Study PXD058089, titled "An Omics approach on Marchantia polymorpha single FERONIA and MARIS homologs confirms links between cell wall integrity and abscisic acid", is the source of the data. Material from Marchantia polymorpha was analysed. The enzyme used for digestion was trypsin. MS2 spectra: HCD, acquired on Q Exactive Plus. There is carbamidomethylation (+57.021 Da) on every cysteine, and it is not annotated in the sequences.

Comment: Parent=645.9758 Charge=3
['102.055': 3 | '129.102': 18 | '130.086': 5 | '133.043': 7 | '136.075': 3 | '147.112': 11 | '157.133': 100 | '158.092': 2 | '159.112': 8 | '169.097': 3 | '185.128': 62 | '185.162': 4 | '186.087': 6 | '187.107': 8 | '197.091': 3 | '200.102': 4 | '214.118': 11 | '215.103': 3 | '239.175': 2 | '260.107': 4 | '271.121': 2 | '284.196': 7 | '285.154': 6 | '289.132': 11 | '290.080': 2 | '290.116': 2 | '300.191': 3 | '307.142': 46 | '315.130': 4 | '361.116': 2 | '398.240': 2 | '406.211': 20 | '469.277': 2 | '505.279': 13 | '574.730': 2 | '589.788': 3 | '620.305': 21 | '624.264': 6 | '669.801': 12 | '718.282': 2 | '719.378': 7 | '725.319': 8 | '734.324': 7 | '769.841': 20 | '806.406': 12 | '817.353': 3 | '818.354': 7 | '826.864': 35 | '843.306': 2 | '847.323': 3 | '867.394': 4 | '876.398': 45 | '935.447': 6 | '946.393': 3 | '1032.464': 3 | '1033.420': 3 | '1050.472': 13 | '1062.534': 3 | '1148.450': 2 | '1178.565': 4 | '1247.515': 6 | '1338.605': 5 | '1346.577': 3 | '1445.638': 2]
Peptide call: AIVNAQ(deam)CKDESVDVVCK, very strong, 99%
Mods: deamidation on Q6; Molecular formula: C79H134N22O30S2; Error: -1.1 ppm; Matched intensity: 90%; Bond coverage: 15 of 16
Fragment matches:
157.133,a2
185.128,b2
307.142,y2
876.398,y15(2+)
826.864,y14(2+)
620.305,y5
769.841,y13(2+)
406.211,y3
129.102,y1-H2O
1050.472,y9
505.279,y4
669.801,y11(2+)
806.406,y7
147.112,y1
214.118,internal VN
289.132,y2-H2O
187.107,internal SV
159.112,internal SV-CO
725.319,y12-H2O(2+)
734.324,y12(2+)
284.196,b3
719.378,y6
133.043,Imm-C(cam)
818.354,y14-NH3(2+)
186.087,internal NA
935.447,y8
285.154,internal VNA
130.086,y1-NH3
1338.605,y11
1178.565,y10
315.130,internal NAQ(deam)
260.107,internal VC
867.394,y15-H2O(2+)
169.097,internal SV-H2O
215.103,internal VD
102.055,Imm-E
589.788,y10(2+)
1032.464,y9-H2O
290.116,y2-NH3
361.116,internal AQ(deam)C
469.277,b5
158.092,internal NA-CO
290.080,internal Q(deam)C
398.240,b4